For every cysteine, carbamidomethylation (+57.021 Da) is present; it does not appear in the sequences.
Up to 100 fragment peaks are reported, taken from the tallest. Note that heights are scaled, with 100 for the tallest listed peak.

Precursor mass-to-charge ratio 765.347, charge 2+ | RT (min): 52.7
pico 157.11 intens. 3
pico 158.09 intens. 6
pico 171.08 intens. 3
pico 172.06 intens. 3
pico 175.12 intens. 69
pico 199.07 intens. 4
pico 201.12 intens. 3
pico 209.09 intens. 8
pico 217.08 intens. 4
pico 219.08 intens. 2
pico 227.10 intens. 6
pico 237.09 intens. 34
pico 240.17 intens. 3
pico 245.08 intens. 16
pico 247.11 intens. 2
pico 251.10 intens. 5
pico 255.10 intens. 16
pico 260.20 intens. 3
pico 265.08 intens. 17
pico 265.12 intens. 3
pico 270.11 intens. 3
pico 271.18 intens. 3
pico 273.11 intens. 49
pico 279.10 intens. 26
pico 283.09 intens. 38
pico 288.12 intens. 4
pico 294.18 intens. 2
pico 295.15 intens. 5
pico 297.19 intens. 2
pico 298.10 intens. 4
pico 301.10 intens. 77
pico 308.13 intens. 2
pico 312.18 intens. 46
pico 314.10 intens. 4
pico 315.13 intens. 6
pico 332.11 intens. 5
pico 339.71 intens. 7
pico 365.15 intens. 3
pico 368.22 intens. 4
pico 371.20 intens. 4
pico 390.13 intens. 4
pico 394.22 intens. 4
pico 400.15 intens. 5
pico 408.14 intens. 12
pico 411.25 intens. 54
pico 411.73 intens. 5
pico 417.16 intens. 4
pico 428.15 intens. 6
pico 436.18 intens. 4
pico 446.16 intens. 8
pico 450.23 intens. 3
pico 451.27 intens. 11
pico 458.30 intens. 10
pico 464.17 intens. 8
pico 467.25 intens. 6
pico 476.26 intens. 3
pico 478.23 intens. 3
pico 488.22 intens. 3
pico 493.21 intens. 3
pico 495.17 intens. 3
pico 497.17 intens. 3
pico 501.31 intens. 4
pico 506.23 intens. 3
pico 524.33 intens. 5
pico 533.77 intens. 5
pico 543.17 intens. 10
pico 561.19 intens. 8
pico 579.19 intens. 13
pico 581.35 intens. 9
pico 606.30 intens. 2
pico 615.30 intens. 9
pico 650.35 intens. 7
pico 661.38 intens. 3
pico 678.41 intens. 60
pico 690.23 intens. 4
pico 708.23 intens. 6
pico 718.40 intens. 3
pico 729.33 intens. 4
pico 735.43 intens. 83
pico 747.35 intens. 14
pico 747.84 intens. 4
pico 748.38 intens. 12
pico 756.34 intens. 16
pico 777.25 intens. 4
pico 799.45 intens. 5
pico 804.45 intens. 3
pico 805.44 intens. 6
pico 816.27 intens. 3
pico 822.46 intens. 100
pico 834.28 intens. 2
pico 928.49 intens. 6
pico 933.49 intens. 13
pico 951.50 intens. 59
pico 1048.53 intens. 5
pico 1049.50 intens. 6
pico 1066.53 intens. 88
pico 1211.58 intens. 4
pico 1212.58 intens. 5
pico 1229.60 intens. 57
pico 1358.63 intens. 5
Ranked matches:
  [Acetyl]-EEYDESGPGIVHR, probability 90%
Mods: acetylation on the N-terminus | Formula: C65H96N18O25 | Calculated mass: 1528.6794 Da | Cleavages seen: 12 of 12 | Species: Bombyx mori | Measured neutral mass: 1528.679 Da | Residues the ladder does not order: none
Marked peaks: 822.46 [y8], 1066.53 [y10], 735.43 [y7], 301.10 [b2], 175.12 [y1], 678.41 [y6], 951.50 [y9], 1229.60 [y11], 411.25 [y3], 273.11 [a2], 312.18 [y2], 283.09 [b2-H2O], 279.10 [internal-YD], 245.08 [internal-DE], 756.34 [parent-H2O^2+], 933.49 [y9-H2O], 579.19 [b4], 408.14 [internal-EYD], 581.35 [y5], 615.30 [y11^2+], 561.19 [b4-H2O], 446.16 [b3-H2O], 464.17 [b3], 339.71 [y6^2+], 708.23 [b5], 1049.50 [y10-NH3], 467.25 [y9-H2O^2+], 805.44 [y8-NH3], 158.09 [y1-NH3], 1048.53 [y10-H2O], 1212.58 [y11-H2O isotope], 411.73 [y8^2+], 251.10 [internal-YD-CO], 1358.63 [y12], 524.33 [y4], 533.77 [y10^2+], 332.11 [internal-DES], 295.15 [y2-NH3], 217.08 [internal-ES], 436.18 [a3], 1211.58 [y11-H2O], 199.07 [internal-ES-H2O], 390.13 [internal-EYD-H2O], 368.22 [y7^2+], 690.23 [b5-H2O], 314.10 [internal-DES-H2O], 394.22 [y3-NH3], 476.26 [y9^2+], 718.40 [y7-NH3], 804.45 [y8-H2O], 661.38 [y6-NH3], 495.17 [internal-YDES], 172.06 [b1], 157.11 [y1-H2O], 834.28 [b7-H2O], 606.30 [y11-H2O^2+]

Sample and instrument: Taxon: Bombyx mori. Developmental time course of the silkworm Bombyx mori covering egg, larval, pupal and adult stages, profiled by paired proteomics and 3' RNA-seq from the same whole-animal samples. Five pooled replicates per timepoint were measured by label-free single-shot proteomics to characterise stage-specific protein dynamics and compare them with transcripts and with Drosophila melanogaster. Proteolysis: trypsin. The fragmentation method was HCD, and the measurements were made on Orbitrap Exploris 480.